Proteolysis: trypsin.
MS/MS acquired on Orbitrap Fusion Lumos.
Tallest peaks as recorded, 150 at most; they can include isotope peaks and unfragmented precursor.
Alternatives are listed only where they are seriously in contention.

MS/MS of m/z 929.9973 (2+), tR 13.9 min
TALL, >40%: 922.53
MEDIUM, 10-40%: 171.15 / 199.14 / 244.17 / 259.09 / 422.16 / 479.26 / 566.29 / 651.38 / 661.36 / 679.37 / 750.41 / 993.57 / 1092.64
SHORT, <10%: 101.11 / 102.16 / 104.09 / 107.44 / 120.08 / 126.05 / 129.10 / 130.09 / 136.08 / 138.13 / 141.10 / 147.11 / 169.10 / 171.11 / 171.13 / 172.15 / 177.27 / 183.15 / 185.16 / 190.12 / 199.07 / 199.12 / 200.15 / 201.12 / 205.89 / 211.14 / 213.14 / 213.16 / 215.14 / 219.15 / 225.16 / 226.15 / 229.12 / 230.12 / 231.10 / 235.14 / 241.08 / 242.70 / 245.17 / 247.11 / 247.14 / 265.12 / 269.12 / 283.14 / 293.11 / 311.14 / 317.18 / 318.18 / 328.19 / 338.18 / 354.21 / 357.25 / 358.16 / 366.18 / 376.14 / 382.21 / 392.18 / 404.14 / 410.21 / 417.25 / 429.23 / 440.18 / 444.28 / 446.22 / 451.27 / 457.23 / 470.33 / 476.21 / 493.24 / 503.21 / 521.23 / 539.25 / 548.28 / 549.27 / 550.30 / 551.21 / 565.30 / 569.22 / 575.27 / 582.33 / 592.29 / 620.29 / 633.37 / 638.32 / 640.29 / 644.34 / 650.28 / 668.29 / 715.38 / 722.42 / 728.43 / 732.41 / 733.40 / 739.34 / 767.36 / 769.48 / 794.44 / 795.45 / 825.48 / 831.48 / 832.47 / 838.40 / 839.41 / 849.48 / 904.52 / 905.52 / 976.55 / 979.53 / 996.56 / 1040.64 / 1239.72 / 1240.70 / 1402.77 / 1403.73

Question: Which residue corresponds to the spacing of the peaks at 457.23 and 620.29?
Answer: The separation is 163.06, consistent with tyrosine (Y) at residue mass 163.06.

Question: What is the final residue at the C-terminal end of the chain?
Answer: Lysine, symbol K.

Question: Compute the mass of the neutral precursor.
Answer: 1857.980 Da, found by subtracting 1.00728 from the m/z and multiplying the difference by 2.

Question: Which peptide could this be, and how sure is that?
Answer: VVEEYFVAPPGNISLPK
Confidence in the match: very strong, 99%

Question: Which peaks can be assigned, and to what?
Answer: 101.11 is imm. K; 120.08 is imm. F; 129.10 is y_1-H2O; 130.09 is y_1-NH3; 136.08 is imm. Y; 141.10 is int. AP-CO; 147.11 is y_1; 169.10 is int. AP; 171.11 is int. VA; 171.15 is a_2; 172.15 is a_2 iso1; 183.15 is int. LP-CO; 199.14 is b_2; 200.15 is b_2 iso1; 201.12 is int. IS; 211.14 is int. LP; 219.15 is int. FV-CO; 226.15 is y_2-H2O; 229.12 is int. VE; 230.12 is int. VE iso1; 231.10 is int. EE-CO; 241.08 is int. EE-H2O; 244.17 is y_2; 245.17 is y_2 iso1; 247.14 is int. FV; 259.09 is int. EE; 265.12 is int. EY-CO; 269.12 is int. PGN; 283.14 is int. YF-CO; 293.11 is int. EY; 311.14 is int. YF; 318.18 is int. FVA; 328.19 is b_3; 357.25 is y_3; 358.16 is int. VEE; 366.18 is int. PPGN; 382.21 is int. PGNI; 404.14 is int. EEY-H2O; 410.21 is int. YFV; 422.16 is int. EEY; 429.23 is a_4; 440.18 is int. EYF; 444.28 is y_4; 457.23 is b_4; 479.26 is int. PPGNI; 521.23 is int. VEEY; 539.25 is int. EYFV; 566.29 is int. PPGNIS; 569.22 is int. EEYF; 582.33 is int. PGNISL; 592.29 is a_5; 620.29 is b_5; 728.43 is y_7; 767.36 is b_6; 825.48 is y_8; 904.52 is y_9-H2O; 922.53 is y_9; 976.55 is y_10-NH3; 993.57 is y_10; 1092.64 is y_11; 1239.72 is y_12; 1402.77 is y_13